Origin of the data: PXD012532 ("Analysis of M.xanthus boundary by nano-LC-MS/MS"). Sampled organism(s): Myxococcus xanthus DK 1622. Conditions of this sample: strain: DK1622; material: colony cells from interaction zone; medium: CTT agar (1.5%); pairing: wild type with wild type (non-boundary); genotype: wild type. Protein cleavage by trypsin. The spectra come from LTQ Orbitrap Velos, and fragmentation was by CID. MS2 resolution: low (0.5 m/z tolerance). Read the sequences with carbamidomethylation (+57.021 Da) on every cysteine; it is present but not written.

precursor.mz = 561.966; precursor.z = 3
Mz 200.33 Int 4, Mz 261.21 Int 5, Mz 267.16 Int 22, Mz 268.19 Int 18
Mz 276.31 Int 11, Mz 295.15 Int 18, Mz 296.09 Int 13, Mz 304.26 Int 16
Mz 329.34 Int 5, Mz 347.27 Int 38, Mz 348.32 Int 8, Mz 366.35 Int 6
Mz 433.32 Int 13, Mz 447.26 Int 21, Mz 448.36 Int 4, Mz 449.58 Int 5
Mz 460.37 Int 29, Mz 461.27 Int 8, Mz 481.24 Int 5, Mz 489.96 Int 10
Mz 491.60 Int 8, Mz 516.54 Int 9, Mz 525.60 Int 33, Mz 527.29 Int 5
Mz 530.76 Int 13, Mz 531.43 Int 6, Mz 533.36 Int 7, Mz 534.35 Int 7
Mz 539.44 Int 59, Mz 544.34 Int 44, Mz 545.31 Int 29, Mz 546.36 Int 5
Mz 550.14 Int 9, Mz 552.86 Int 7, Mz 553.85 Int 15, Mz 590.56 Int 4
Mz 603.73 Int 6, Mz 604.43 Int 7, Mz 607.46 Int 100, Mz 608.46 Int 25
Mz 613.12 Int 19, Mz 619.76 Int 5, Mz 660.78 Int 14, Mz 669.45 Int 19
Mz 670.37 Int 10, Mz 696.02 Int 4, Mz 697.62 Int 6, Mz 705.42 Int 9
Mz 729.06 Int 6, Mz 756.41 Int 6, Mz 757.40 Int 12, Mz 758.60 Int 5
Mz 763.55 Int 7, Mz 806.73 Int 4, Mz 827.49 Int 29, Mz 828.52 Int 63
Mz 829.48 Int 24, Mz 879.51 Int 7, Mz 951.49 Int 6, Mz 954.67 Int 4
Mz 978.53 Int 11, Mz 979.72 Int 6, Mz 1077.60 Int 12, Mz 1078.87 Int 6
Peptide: NLVHDGLGDGVFLATR (confidence 99%)
Intensity explained: 47%; Protein match: Signal peptide peptidase SppA, 36K type (sppA, Q1D9H3); Species: Myxococcus xanthus; Order not shown by the fragments: N1-L2, V3-D9, T15-R16
Annotated peaks:
Mz 200.33 Int 4 "a2", Mz 261.21 Int 5 "?", Mz 267.16 Int 22 "?", Mz 268.19 Int 18 "?"
Mz 276.31 Int 11 "y2", Mz 295.15 Int 18 "?", Mz 296.09 Int 13 "?", Mz 304.26 Int 16 "y5^2"
Mz 329.34 Int 5 "y3-H2O", Mz 347.27 Int 38 "y3", Mz 348.32 Int 8 "?", Mz 366.35 Int 6 "?"
Mz 433.32 Int 13 "?", Mz 447.26 Int 21 "b4-NH3", Mz 448.36 Int 4 "b4-NH3 13C", Mz 449.58 Int 5 "?"
Mz 460.37 Int 29 "y4", Mz 461.27 Int 8 "?", Mz 481.24 Int 5 "?", Mz 489.96 Int 10 "b10^2"
Mz 491.60 Int 8 "?", Mz 516.54 Int 9 "?", Mz 525.60 Int 33 "?", Mz 527.29 Int 5 "?"
Mz 530.76 Int 13 "?", Mz 531.43 Int 6 "?", Mz 533.36 Int 7 "?", Mz 534.35 Int 7 "?"
Mz 539.44 Int 59 "b11^2", Mz 544.34 Int 44 "y11-H2O^2", Mz 545.31 Int 29 "?", Mz 546.36 Int 5 "?"
Mz 550.14 Int 9 "?", Mz 552.86 Int 7 "?", Mz 553.85 Int 15 "?", Mz 590.56 Int 4 "?"
Mz 603.73 Int 6 "?", Mz 604.43 Int 7 "?", Mz 607.46 Int 100 "y5", Mz 608.46 Int 25 "y5 13C"
Mz 613.12 Int 19 "b12^2", Mz 619.76 Int 5 "?", Mz 660.78 Int 14 "?", Mz 669.45 Int 19 "b13^2"
Mz 670.37 Int 10 "?", Mz 696.02 Int 4 "?", Mz 697.62 Int 6 "?", Mz 705.42 Int 9 "?"
Mz 729.06 Int 6 "y14^2", Mz 756.41 Int 6 "?", Mz 757.40 Int 12 "?", Mz 758.60 Int 5 "?"
Mz 763.55 Int 7 "y7", Mz 806.73 Int 4 "?", Mz 827.49 Int 29 "?", Mz 828.52 Int 63 "?"
Mz 829.48 Int 24 "?", Mz 879.51 Int 7 "?", Mz 951.49 Int 6 "?", Mz 954.67 Int 4 "?"
Mz 978.53 Int 11 "b10", Mz 979.72 Int 6 "b10 13C", Mz 1077.60 Int 12 "b11", Mz 1078.87 Int 6 "?"